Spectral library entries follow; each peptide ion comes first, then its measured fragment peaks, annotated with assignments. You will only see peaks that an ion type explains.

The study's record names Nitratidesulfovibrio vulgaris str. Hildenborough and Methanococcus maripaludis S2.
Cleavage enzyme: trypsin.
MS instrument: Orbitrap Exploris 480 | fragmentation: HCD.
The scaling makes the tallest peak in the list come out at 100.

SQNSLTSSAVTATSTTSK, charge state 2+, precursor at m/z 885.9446
129.102 14 y1-H2O
147.113 8 y1
202.083 7 internal NS
216.099 49 b2
315.168 11 internal NSL
330.142 15 b3
399.160 25 b4-H2O
417.176 22 b4
436.241 12 y4
512.247 20 b5-H2O
523.272 18 y5
613.294 10 b6-H2O
624.325 27 y6
631.307 11 b6
796.408 49 y8
876.942 24 precursor-H2O(2+)
895.484 33 y9
966.511 16 y10
1053.559 33 y11
1122.564 8 y12-H2O
1140.580 61 y12
1241.626 100 y13
1354.710 19 y14
1441.741 16 y15
1555.775 10 y16
1556.783 11 y16+i
Match probability: 0.99